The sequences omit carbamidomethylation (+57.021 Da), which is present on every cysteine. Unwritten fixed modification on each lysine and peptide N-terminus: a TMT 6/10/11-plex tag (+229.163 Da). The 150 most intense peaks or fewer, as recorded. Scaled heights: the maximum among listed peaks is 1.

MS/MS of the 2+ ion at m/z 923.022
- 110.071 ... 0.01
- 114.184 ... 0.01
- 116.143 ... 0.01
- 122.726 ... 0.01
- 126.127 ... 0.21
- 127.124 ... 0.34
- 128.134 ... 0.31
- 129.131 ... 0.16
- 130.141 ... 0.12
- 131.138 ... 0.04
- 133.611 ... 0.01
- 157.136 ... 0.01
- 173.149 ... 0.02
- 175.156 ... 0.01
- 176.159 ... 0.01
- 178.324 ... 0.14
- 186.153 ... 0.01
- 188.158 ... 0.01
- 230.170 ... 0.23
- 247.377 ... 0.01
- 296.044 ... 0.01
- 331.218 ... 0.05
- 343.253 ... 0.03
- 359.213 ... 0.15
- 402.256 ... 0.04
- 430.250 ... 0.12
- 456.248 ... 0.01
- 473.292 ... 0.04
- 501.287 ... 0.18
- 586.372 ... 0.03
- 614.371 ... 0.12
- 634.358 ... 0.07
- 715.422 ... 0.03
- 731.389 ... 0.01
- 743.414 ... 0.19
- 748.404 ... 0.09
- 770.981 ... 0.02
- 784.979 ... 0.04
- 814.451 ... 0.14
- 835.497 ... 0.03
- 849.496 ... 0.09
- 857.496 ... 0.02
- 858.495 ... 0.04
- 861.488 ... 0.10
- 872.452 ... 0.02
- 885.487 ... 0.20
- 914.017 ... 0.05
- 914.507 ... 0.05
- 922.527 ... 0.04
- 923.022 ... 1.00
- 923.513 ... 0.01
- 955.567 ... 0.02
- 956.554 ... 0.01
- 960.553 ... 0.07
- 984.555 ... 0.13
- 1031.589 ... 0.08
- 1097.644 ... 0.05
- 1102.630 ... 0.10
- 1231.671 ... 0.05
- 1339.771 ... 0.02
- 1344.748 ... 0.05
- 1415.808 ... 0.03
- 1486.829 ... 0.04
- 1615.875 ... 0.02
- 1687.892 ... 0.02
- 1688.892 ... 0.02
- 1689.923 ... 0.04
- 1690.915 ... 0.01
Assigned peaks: [(634.358, "y3"), (748.404, "y4"), (861.488, "y5"), (960.553, "y6"), (1031.589, "y7"), (1102.630, "y8"), (1231.671, "y9"), (1344.748, "y10"), (1486.829, "y12"), (359.213, "b1"), (430.250, "b2"), (501.287, "b3"), (614.371, "b4"), (743.414, "b5"), (814.451, "b6"), (885.487, "b7"), (984.555, "b8"), (1097.644, "b9"), (784.979, "b11²⁺"), (849.496, "b12²⁺"), (331.218, "a1"), (402.256, "a2"), (473.292, "a3"), (586.372, "a4"), (715.422, "a5"), (857.496, "a7"), (914.017, "prec-H2O²⁺"), (923.022, "prec²⁺"), (230.170, "intact tag"), (126.127, "tag reporter"), (127.124, "tag reporter"), (128.134, "tag reporter"), (129.131, "tag reporter"), (130.141, "tag reporter"), (131.138, "tag reporter")]
Interpretation: EAALEAAVLNKEE
Estimated confidence: high
Also possible: n/a
Mods: only the fixed ones; Formula: C75[13C]8H139N17[15N]2O27; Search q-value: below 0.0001; Protein: Constitutive coactivator of PPAR-gamma-like protein 1 (FAM120A, Q9NZB2); Protein positions: 1106-1118; Species: Homo sapiens; Measured neutral mass: 1844.029 Da; Order taken from the database: none

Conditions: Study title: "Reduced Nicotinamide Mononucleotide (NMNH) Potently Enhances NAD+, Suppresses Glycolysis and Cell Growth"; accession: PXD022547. The sample analysed here came from Homo sapiens. Proteolytic enzyme: trypsin. Note that the data were acquired on Orbitrap Fusion Lumos with HCD fragmentation.